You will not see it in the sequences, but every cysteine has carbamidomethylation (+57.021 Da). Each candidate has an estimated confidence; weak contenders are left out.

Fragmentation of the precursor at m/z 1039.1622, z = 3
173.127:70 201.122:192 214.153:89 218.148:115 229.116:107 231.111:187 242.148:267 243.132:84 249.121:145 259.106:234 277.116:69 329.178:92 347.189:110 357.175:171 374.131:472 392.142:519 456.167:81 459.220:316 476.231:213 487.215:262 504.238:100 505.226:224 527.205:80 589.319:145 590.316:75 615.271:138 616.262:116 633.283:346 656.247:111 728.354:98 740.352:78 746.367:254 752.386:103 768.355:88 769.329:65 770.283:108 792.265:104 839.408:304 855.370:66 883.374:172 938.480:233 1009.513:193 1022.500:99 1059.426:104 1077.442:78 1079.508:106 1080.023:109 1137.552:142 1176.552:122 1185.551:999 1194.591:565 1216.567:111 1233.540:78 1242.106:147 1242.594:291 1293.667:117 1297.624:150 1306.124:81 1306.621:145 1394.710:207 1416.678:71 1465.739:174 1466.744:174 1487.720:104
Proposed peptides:
* EFDIQIPDDQAENIATVGQAVSYIEEAK + a sodium ion in place of a proton (+21.982 Da) (site open)	90%
Marked peaks: y2 218.148 | y3 347.189 | y4 476.231 | y5 589.319 | y7 839.408 | y8 938.480 | y9 1009.513 | y11 1194.591 | y12 1293.667 | y13 1394.710 | y14 1465.739 | y20 2+ 1079.508 | y22 2+ 1185.551 | y24 2+ 1306.124 | b2 277.116 | b3 392.142 | b4 505.226 | b5 633.283 | b6 746.367 | y2-NH3 201.122 | y3-H2O 329.178 | y22-H2O 2+ 1176.552 | b2-H2O 259.106 | b3-H2O 374.131 | b4-H2O 487.215 | b5-H2O 615.271 | b5-NH3 616.262 | b6-H2O 728.354 | a2 249.121 | internal-IQ-CO 214.153 | internal-DI 229.116 | internal-IQ 242.148 | internal-IE 243.132 | internal-DIQ 357.175 | internal-PDDQ 456.167 | internal-FDIQ 504.238 | internal-PDDQA 527.205 | y24 2+ iso1 1306.621 | y14 iso1 1466.744

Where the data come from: Proteins were proteolysed with trypsin. The mass spectrometer used for acquisition was Q Exactive.